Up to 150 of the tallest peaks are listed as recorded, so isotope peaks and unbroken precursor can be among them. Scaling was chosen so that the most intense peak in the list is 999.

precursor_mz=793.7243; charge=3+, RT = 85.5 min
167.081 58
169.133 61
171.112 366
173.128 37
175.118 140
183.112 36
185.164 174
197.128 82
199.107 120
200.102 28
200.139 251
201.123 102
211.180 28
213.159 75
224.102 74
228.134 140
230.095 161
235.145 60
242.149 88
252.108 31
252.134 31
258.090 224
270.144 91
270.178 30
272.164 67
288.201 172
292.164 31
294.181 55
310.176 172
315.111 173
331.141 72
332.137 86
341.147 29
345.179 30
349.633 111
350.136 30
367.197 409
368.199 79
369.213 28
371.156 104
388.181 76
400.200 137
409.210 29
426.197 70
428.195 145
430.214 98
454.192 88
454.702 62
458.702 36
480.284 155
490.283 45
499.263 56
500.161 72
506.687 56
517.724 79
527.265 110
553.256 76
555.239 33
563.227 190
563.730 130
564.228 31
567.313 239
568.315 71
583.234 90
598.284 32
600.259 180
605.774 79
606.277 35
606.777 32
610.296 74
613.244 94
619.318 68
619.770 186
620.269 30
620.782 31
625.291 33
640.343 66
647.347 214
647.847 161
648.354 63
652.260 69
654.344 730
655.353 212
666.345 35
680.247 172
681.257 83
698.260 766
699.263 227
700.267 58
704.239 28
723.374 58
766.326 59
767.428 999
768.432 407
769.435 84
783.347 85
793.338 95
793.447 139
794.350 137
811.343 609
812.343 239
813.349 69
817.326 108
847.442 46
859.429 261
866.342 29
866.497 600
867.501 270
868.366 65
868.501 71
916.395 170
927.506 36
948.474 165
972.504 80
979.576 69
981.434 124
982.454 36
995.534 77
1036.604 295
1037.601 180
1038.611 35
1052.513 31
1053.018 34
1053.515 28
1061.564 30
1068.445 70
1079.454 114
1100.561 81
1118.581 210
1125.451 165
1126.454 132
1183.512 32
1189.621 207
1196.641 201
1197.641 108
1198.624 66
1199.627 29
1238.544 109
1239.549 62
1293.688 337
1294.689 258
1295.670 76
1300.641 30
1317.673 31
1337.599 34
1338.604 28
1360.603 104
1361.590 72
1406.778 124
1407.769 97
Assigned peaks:
200.139	a2
228.134	b2
292.164	y2-H2O
310.176	y2
315.111	int. PC[Carbamidomethyl]G
331.141	int. C[Carbamidomethyl]GL
345.179	int. SSIG
367.197	y3
368.199	y3 13C
371.156	int. PTGD
428.195	int. LPC[Carbamidomethyl]G
430.214	int. C[Carbamidomethyl]GLV
480.284	y4
527.265	int. PC[Carbamidomethyl]GLV
567.313	y5
568.315	y5 13C
598.284	b6
647.347	y12++
647.847	y12++ 13C
648.354	y12++ 13C2
654.344	y6
655.353	y6 13C
767.428	y7
768.432	y7 13C
769.435	y7 13C2
866.497	y8
867.501	y8 13C
868.501	y8 13C2
979.576	y9
1036.604	y10
1037.601	y10 13C
1038.611	y10 13C2
1196.641	y11
1197.641	y11 13C
1293.688	y12
1294.689	y12 13C
1406.778	y13
1407.769	y13 13C
Likeliest peptide: [Carbamidomethyl]-AVPTGDMEDLPC[Carbamidomethyl]GLVLSSIGYK 70%; alternatively other 30%
Measured neutral mass: 2378.151 Da

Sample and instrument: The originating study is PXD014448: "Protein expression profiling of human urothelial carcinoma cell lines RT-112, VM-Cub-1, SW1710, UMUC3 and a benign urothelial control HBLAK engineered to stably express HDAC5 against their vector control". Sample species: Homo sapiens. Experimental condition: strain: RT-112; material: cultured cells; genotype: HDAC5 overexpression (lentiviral); health: urothelial carcinoma; medium: DMEM GlutaMAX with 10% fetal calf serum. Digestion of the proteins employed trypsin. Instrument: Q Exactive, HCD.